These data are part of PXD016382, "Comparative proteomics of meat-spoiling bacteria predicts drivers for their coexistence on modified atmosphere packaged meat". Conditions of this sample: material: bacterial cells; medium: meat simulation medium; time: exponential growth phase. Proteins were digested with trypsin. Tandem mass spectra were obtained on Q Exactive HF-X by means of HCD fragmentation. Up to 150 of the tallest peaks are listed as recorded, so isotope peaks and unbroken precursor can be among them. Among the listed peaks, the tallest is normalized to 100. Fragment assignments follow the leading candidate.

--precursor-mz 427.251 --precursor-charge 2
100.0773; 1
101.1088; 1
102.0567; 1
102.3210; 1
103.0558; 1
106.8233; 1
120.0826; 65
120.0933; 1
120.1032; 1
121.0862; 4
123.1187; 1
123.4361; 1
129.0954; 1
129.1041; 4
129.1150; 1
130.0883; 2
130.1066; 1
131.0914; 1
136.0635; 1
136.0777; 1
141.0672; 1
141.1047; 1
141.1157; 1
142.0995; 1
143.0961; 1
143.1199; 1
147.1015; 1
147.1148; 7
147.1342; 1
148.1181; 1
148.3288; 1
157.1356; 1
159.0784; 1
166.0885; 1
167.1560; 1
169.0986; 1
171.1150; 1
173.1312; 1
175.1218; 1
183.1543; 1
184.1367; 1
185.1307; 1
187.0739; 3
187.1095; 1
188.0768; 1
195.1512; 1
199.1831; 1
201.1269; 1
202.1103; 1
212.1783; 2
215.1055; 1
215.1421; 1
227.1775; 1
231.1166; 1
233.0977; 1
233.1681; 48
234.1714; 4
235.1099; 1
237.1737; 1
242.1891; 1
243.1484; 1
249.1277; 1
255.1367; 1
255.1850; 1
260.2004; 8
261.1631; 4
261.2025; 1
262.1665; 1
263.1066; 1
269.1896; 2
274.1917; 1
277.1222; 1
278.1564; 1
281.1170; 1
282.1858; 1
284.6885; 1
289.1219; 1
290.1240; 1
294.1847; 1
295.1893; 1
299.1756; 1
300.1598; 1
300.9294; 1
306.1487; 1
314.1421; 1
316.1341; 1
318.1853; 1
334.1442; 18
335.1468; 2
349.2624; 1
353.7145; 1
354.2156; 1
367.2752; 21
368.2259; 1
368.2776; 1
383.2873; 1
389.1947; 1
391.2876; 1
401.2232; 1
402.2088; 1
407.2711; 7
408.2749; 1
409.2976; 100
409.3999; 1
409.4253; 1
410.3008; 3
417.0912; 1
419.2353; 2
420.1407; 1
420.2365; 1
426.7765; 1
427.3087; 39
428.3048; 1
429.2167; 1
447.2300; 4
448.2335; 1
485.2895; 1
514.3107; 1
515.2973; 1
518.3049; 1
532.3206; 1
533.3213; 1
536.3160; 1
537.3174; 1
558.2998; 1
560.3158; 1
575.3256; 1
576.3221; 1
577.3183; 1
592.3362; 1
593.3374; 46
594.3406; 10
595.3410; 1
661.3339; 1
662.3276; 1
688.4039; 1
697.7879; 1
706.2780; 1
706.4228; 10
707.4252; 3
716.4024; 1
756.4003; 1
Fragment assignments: 147.1148 (y(1)), 260.2004 (y(2)), 407.2711 (y(3)), 536.3160 (y(4)), 593.3374 (y(5)), 706.4228 (y(6)), 353.7145 (y(6)++), 261.1631 (b(2)), 318.1853 (b(3)), 447.2300 (b(4)), 129.1041 (y(1)-H2O), 130.0883 (y(1)-NH3), 242.1891 (y(2)-H2O), 518.3049 (y(4)-H2O), 575.3256 (y(5)-H2O), 429.2167 (b(4)-H2O), 233.1681 (a(2)), 419.2353 (a(4)), 143.1199 (internal-IG-CO), 159.0784 (internal-GE-CO), 171.1150 (internal-IG), 187.0739 (internal-GE), 249.1277 (internal-EF-CO), 277.1222 (internal-EF), 300.1598 (internal-IGE), 316.1341 (internal-GEF-H2O), 334.1442 (internal-GEF), 101.1088 (imm K), 102.0567 (imm E), 120.0826 (imm F), 121.0862 (imm F isotope), 130.1066 (y(1)-H2O isotope), 131.0914 (y(1)-NH3 isotope), 148.1181 (y(1) isotope), 188.0768 (internal-GE isotope), 234.1714 (a(2) isotope), 261.2025 (y(2) isotope), 262.1665 (b(2) isotope), 335.1468 (internal-GEF isotope), 354.2156 (y(6)++ isotope), 408.2749 (y(3) isotope), 420.2365 (a(4) isotope), 448.2335 (b(4) isotope), 537.3174 (y(4) isotope), 594.3406 (y(5) isotope), 595.3410 (y(5) 2nd isotope), 707.4252 (y(6) isotope)
Likeliest peptide: FIGEFLK
Estimated confidence: medium, 80%
Next best: FLGEFIK (very low, 15%)
Observed mass: 852.487 Da